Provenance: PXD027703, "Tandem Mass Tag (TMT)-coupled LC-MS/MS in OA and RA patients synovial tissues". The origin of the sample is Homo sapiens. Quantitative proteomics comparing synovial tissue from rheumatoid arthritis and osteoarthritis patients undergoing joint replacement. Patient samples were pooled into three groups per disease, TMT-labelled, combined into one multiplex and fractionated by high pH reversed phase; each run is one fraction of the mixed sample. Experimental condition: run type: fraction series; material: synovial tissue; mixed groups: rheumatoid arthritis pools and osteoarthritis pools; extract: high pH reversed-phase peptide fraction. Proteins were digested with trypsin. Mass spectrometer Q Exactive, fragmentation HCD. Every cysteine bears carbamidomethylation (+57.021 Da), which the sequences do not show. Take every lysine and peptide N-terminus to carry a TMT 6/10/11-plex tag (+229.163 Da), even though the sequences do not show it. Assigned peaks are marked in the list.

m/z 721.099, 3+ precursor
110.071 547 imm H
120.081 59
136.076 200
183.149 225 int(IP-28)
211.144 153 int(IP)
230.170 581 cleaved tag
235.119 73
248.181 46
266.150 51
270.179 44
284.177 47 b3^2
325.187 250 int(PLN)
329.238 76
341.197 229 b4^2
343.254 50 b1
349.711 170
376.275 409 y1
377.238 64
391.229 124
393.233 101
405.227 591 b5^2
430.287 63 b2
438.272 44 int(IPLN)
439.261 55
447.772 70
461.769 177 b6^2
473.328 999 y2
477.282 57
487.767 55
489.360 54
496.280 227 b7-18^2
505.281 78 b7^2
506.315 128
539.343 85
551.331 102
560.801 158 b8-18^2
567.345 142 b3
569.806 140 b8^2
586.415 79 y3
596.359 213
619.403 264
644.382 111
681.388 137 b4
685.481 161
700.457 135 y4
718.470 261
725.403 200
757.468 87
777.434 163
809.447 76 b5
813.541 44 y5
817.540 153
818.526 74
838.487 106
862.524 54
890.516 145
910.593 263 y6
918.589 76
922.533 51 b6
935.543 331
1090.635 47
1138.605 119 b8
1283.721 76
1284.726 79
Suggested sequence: LSHNQLSEIPLNLPK
Chance of being right: 0.99
Modified residues: only the fixed ones | Share of listed intensity explained: 59% | Bond coverage: 14 of 14 | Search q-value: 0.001 | Measured neutral mass: 2160.275 Da | Residues whose order the peaks leave open: none